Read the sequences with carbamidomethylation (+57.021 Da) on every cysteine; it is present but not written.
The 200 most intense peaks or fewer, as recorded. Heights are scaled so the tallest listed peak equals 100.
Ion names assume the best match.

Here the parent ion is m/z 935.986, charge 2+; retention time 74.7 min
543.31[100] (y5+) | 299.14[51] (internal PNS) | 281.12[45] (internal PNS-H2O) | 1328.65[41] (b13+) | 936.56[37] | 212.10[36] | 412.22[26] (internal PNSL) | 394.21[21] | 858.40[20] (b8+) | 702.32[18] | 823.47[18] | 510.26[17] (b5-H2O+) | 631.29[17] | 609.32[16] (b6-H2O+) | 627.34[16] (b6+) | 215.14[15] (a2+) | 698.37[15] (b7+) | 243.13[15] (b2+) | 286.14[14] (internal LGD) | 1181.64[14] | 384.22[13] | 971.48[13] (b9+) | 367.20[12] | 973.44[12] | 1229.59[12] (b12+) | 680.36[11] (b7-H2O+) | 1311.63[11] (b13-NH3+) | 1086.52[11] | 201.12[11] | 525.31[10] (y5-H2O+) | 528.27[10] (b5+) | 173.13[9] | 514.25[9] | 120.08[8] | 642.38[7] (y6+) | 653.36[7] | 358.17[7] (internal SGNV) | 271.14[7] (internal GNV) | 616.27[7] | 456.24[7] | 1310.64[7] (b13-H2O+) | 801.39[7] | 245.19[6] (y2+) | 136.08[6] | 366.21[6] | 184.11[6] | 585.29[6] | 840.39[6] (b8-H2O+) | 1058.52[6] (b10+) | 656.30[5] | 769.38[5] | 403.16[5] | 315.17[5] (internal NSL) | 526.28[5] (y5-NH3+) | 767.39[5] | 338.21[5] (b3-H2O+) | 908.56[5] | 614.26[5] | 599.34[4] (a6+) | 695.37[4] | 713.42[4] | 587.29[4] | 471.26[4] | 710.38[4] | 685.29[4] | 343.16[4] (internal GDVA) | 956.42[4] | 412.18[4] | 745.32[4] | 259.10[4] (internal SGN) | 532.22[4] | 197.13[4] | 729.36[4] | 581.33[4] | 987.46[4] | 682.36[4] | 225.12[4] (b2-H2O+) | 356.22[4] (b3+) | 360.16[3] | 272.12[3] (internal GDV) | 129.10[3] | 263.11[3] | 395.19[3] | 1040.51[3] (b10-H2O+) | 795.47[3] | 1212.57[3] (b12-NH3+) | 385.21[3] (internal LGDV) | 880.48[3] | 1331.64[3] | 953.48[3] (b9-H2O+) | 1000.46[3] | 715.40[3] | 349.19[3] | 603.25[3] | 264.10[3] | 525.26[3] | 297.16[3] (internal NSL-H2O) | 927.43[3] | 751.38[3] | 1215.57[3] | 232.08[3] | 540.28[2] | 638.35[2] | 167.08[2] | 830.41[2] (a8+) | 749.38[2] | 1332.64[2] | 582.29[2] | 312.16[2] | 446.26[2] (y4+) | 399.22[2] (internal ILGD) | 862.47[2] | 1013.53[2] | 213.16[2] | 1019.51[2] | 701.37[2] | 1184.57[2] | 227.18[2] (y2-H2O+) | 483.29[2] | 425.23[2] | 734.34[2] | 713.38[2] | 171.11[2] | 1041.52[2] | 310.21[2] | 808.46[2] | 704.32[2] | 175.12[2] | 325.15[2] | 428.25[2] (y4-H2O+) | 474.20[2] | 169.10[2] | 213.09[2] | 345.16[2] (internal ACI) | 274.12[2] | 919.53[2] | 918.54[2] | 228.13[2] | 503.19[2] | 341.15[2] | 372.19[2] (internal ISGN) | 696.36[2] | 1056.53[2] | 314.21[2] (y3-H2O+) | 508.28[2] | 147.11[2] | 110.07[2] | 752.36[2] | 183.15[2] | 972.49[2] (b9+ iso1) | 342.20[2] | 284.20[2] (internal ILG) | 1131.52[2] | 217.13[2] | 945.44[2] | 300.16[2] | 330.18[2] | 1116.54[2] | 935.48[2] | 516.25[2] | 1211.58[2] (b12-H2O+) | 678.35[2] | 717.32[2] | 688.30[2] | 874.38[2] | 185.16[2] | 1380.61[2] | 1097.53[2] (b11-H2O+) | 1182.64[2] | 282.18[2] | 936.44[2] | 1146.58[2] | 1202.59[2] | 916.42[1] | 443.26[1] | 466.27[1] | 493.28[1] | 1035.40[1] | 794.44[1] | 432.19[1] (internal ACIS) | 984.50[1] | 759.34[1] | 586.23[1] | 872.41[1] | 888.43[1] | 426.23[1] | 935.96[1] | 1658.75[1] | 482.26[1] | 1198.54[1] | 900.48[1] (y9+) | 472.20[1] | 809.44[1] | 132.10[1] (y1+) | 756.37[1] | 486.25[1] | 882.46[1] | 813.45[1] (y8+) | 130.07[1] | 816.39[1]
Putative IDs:
  EILGDVACISGNVPNSLL: very strong
Mods: only the fixed ones | Chemical formula: C80H135N21O28S | Share of listed intensity explained: 50% | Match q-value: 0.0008 | Measured neutral mass: 1869.957 Da | Termini: one end was not made by the enzyme | Stretches of unproven order: E1-I2, G4-D5, G11-N12, N15-S16

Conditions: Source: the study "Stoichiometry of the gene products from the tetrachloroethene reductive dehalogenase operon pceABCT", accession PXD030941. Proteins were cut into peptides with trypsin. Acquired on Orbitrap Exploris 480.